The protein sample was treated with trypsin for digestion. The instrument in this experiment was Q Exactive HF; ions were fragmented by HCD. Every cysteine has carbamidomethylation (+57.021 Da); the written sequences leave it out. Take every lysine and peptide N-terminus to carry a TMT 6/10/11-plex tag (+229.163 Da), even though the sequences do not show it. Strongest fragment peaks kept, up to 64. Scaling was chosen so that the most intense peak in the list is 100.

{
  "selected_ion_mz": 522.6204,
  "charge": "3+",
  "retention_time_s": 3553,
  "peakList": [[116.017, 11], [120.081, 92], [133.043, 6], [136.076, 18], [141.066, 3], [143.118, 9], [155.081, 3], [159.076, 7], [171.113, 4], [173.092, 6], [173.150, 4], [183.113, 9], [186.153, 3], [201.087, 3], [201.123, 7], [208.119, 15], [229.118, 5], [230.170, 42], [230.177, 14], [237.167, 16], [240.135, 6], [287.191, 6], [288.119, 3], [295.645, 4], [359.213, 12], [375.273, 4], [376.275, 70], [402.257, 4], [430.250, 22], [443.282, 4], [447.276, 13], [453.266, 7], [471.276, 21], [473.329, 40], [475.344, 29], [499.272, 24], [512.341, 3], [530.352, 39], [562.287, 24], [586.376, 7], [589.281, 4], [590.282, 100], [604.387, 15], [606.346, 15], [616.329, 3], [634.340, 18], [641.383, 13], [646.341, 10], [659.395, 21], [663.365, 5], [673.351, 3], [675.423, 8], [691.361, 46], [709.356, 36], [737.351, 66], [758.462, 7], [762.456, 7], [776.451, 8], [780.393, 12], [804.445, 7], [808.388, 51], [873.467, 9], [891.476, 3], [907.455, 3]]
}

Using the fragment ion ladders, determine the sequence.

Neutral precursor mass: 1564.839 Da, from m/z 522.6204 at charge 3+.

y ladder, read from the C-terminal end, beginning with water plus a proton (19.018):
y1 376.275: +357.257 = K(+229.16)
y2 473.329: +97.054 = P
y3 530.352: +57.023 = G
y4 659.395: +129.043 = E
y5 758.462: +99.067 = V
How far from the last y ion to MH+? 807.38 = a gap of unknown composition

b ladder from the N-terminus, baseline proton = 1.007:
b1 359.213: +358.206 = E with the terminal +229.16
b2 430.250: +71.037 = A
b3 590.282: +160.032 = C(+57.02)
b4 737.351: +147.069 = F
b5 808.388: +71.037 = A
b6 907.455: +99.067 = V

The peptide assignment is EACFAVEGPK, for which the calculated mass is 1564.833 Da.

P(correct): 99%
What each peak is:
m/z 120.08: Imm-F
m/z 133.04: Imm-C(cam)
m/z 143.12: AV-28 internal
m/z 155.08: GP internal
m/z 171.11: AV internal
m/z 201.12: VE-28 internal
m/z 229.12: VE internal
m/z 230.17: cleaved tag
m/z 237.17: y2^2
m/z 359.21: b1
m/z 376.28: y1
m/z 402.26: a2
m/z 430.25: b2
m/z 473.33: y2
m/z 512.34: y3-18
m/z 530.35: y3
m/z 562.29: a3
m/z 590.28: b3
m/z 641.38: y4-18
m/z 659.40: y4
m/z 709.36: a4
m/z 737.35: b4
m/z 758.46: y5
m/z 780.39: a5
m/z 808.39: b5
m/z 907.46: b6
Another precursor seems to contribute: GPSYGLSAEVK/3 at m/z 522.64, with b3 471.28, y2 475.34, y3 604.39, b4 634.34, y4 675.42, b5 691.36, y5 762.46, b6 804.45, b7 891.48